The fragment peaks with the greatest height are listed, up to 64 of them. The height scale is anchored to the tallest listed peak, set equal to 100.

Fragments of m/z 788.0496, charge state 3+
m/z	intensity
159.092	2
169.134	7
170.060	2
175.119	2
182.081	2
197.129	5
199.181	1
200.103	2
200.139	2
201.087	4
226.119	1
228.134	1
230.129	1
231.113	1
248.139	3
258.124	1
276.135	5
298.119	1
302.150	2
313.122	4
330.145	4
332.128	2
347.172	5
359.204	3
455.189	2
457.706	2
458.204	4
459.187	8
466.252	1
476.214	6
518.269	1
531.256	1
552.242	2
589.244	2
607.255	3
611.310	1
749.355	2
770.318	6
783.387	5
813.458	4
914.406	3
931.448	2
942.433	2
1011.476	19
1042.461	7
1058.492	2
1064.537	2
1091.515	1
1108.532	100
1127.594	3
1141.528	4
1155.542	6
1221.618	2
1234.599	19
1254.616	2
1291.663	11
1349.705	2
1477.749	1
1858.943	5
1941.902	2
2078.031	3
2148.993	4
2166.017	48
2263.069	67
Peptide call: VPPQNDSFGAQLPPMHQQQSR, 99%
Modifications: none; Chemical formula: C101H156N32O32S; Monoisotopic mass: 2361.1284 Da; Share of listed intensity explained: 65%; Cleavages seen: 9 of 20; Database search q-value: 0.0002; Organism: Mus musculus; Stretches of unproven order: P3-G9, A10-Q11, P14-M15, H16-Q17, Q18-S20
Labelled peaks: y1 = 175.119, y4 = 518.269, y6 = 783.387, y8 = 1011.476, y9 = 1108.532, y10 = 1221.618, y10^2+ = 611.310, y19 = 2166.017, y20 = 2263.069, b2 = 197.129, b9 = 942.433, b11 = 1141.528, b12 = 1254.616, y9-NH3 = 1091.515, y19-NH3 = 2148.993, a2 = 169.134, int AQ = 200.103, int PQ = 226.119, int FGA = 276.135, int PQND = 455.189, int PPQND = 552.242

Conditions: organism=Mus musculus. Sample conditions: material: RNA pull-down eluate from differentiated neuronal cell lysate; extract: desthiobiotinylated RNA affinity purification. For digestion, trypsin was used. Measured on Q Exactive HF. Fragment peaks have been charge-reduced to 1+ wherever their charge could be determined.